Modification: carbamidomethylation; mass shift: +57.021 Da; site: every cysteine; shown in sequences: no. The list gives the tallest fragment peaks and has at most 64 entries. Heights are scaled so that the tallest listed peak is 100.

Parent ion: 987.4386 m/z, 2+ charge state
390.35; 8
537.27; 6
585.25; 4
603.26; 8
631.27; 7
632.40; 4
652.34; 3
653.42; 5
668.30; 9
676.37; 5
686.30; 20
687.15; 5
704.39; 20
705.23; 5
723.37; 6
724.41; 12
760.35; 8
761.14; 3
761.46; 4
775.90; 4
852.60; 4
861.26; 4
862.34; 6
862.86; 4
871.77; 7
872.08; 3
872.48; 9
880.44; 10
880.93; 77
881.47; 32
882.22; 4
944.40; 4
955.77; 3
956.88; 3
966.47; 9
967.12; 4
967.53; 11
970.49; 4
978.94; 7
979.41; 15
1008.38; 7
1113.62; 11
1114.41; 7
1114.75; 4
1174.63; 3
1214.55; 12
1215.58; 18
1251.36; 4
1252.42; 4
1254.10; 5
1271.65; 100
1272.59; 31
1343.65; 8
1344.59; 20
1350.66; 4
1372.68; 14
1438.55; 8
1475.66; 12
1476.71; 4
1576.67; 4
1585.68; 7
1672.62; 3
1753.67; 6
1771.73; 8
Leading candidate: VDPSTMETFNEADFSVGK
Certainty: good
Could also be: n/a
Calculated monoisotopic mass: 1972.8724 Da | Mass error: -5.0 ppm | Explained intensity: 19% | Backbone bonds with an ion: 9 of 17 | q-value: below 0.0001 | Neutral mass: 1972.863 Da | Stretches of unproven order: V1-D2, P3-M6, N10-E11, S15-K18
Annotated peaks: p-NH3(2+) = 979.41, y11 = 1214.55, y10 = 1113.62, y16(2+) = 880.44, y9 = 966.47, y12 = 1343.65, y4 = 390.35, a6 = 603.26, b7 = 760.35, b6 = 631.27, b9 = 1008.38, y7 = 723.37, b16-NH3 = 1753.67, y5 = 537.27, b8 = 861.26, y6 = 652.34

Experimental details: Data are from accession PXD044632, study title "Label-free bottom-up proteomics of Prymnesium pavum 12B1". The sample was sourced from Prymnesium parvum. Sample conditions: strain: 12B1; material: lyophilized cell pellet; extract: tryptic peptides (urea/SDS lysate). The protease used was trypsin. Instrument: Orbitrap Fusion (fragmentation by CID). Expect fragment mass errors of up to 0.5 m/z.